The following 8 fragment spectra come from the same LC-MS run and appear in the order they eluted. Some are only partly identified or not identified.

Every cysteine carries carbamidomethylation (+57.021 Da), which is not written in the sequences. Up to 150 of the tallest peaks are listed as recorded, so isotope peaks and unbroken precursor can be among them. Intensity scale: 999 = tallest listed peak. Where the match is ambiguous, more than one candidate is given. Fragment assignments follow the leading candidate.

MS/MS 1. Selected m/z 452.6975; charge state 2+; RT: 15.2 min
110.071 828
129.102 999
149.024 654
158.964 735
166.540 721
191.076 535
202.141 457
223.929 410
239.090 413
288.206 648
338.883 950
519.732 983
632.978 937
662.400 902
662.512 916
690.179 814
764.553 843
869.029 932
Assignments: none
Candidate: unidentified

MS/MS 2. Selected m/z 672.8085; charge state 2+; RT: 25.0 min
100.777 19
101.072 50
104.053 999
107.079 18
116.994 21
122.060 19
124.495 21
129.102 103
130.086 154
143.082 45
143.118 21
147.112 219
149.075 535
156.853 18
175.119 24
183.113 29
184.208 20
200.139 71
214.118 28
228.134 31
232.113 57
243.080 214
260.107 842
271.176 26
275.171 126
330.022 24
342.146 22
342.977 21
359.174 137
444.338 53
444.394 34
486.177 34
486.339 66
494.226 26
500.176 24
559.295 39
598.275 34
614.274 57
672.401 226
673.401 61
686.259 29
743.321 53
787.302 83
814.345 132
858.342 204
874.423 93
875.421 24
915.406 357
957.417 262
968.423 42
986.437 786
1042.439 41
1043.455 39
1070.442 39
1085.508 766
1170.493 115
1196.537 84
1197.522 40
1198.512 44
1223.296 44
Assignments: none
Candidate: no peptide assigned

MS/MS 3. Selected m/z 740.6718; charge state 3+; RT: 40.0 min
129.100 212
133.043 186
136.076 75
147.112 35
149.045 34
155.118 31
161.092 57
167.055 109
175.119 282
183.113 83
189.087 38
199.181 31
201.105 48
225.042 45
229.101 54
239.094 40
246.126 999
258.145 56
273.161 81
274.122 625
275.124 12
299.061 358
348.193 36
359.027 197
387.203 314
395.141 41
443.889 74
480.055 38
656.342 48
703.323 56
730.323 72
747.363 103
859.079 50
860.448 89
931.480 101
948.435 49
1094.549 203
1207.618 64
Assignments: none
Candidate: no peptide assigned

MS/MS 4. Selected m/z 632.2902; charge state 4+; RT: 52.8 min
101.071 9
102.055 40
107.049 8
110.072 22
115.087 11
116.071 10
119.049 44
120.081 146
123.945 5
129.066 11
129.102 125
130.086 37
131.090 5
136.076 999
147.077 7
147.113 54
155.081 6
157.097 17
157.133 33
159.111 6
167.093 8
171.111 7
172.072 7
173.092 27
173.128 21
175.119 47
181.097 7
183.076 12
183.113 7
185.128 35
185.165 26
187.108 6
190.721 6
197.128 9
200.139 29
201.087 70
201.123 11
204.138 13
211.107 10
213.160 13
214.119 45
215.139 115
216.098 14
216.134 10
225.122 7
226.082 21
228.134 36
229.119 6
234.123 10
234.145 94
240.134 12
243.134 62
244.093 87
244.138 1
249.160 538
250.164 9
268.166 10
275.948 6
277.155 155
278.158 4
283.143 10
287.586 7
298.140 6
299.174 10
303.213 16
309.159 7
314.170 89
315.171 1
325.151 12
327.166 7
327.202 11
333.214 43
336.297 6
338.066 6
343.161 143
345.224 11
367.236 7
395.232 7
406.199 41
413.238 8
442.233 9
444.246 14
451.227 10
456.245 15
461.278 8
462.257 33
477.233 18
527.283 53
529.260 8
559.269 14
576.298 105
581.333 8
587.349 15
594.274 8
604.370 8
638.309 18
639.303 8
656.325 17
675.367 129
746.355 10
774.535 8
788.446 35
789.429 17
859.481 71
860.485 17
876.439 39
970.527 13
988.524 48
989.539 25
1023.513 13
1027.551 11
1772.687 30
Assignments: none
Candidate: unidentified
Some peaks fit a peptide that may have been co-isolated: YLEAIVNEVSK [z=2] - y1 147.113, y2 234.145, b2 277.155, y3 333.214, b3 406.199, y4 462.257, b4 477.233, y5 576.298, y6 675.367, y7 788.446, y9 988.524

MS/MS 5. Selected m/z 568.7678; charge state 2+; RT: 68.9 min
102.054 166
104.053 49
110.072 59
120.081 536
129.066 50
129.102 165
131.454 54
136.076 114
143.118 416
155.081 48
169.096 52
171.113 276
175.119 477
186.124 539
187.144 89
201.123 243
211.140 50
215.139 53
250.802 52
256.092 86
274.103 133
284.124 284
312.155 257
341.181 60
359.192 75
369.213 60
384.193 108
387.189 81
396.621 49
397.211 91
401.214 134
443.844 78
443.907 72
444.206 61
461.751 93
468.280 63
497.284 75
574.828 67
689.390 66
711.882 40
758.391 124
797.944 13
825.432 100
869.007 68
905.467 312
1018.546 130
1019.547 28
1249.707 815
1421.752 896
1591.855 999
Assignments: none
Candidate: no reliable match

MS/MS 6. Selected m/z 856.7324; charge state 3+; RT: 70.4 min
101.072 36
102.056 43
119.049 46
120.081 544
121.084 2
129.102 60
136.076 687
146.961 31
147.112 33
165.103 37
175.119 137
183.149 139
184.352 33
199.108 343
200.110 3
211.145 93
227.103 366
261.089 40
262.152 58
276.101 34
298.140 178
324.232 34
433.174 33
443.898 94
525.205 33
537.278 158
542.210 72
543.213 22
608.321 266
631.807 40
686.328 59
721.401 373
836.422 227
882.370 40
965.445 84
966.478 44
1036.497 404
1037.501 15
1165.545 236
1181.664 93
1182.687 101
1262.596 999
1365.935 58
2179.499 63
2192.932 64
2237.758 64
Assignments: none
Candidate: none found
Some peaks fit a peptide that may have been co-isolated: YSIM[Oxidation]QNEFYIPEAEDIAFQSR [z=3] - y1 175.119, y2 262.152, y4 537.278, y6 721.401, y7 836.422, b7 882.370, y10 1165.545, y11 1262.596

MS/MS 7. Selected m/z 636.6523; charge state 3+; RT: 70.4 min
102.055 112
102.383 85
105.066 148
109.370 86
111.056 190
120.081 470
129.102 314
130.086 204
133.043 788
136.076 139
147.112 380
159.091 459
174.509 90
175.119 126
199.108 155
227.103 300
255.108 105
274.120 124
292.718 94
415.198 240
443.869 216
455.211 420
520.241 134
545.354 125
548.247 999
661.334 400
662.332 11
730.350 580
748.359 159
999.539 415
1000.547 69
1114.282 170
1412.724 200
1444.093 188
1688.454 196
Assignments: none
Candidate: no reliable match

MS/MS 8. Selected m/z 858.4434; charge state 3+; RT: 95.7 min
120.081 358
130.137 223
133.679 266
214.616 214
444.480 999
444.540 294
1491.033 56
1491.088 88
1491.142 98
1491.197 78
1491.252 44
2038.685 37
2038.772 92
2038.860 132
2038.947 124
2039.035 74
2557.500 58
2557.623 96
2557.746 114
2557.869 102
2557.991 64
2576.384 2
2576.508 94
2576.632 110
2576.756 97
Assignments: none
Candidate: unknown

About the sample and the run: The digest was prepared with trypsin. Instrument | Q Exactive.